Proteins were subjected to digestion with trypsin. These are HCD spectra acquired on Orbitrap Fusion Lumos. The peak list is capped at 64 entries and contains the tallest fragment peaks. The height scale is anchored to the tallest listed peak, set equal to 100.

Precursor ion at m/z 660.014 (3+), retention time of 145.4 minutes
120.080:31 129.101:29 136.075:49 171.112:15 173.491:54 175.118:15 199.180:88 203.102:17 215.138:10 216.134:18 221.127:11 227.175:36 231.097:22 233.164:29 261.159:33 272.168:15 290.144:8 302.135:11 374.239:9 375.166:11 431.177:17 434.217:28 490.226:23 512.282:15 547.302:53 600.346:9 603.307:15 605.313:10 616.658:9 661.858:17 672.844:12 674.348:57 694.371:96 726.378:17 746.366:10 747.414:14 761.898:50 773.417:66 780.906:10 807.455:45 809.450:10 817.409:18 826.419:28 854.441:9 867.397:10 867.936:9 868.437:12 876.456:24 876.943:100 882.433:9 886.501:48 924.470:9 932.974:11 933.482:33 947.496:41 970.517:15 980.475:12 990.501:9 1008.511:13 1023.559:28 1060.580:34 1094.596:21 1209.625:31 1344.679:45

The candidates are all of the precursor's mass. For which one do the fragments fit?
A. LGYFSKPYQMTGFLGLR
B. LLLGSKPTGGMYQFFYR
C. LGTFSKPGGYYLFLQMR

LGTFSKPGGYYLFLQMR, choice C.

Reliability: 99%
Marked peaks: 120.080 imm. F, 136.075 imm. Y, 171.112 b2, 175.118 y1, 375.166 int PGGY, 434.217 y3, 547.302 y4, 672.844 y11²⁺, 694.371 y5, 807.455 y6, 924.470 y16-NH3²⁺, 932.974 y16²⁺, 970.517 y7, 990.501 b10-H2O, 1008.511 b10, 1344.679 y11
Probable second peptide in the scan: ILTEAEIDAHLVALAERD, 3+, precursor 660.35. Ions: 227.175 b2, 290.144 y2, 490.226 y4, 603.307 y5, 674.348 y6, 773.417 y7, 886.501 y8, 1023.559 y9, 1094.596 y10, 1209.625 y11